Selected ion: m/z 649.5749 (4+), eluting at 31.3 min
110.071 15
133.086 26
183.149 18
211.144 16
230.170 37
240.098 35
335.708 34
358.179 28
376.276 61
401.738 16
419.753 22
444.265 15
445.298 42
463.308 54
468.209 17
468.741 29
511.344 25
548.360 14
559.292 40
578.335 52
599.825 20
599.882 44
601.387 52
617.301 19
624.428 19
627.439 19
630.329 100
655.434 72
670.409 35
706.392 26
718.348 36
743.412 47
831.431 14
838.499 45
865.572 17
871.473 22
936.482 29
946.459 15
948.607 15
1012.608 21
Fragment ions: whole tag = 230.17 | y1 = 376.28 | b2 = 444.27 | y2-H2O = 445.30 | y2 = 463.31 | y6++ = 468.74 | b3 = 559.29 | y3 = 578.34 | b4 = 630.33 | y4 = 706.39 | b5 = 743.41 | b6 = 871.47 | y6 = 936.48
ID: [TMT6plex]-VDN[Deamidated]ALQSGNSQESVTEQDSK[TMT6plex]
Estimated confidence: 99%
Chemical formula: C100[13C]8H177N27[15N]2O44
Explained intensity: 44%
Cleavages seen: 10 of 19
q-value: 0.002

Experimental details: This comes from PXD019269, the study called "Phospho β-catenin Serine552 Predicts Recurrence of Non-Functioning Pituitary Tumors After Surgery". Sample species: Homo sapiens. Sample conditions: material: pituitary tumour tissue; clinical group: non-functioning pituitary tumour; extract: TiO2 phosphopeptide enrichment; tmt channels: non-invasive/non-recurrent (126), invasive (127, 129), recurrent (130); fraction: bRPLC fraction 8. Proteins were subjected to digestion with trypsin. MS/MS on LTQ Orbitrap, fragmentation by HCD.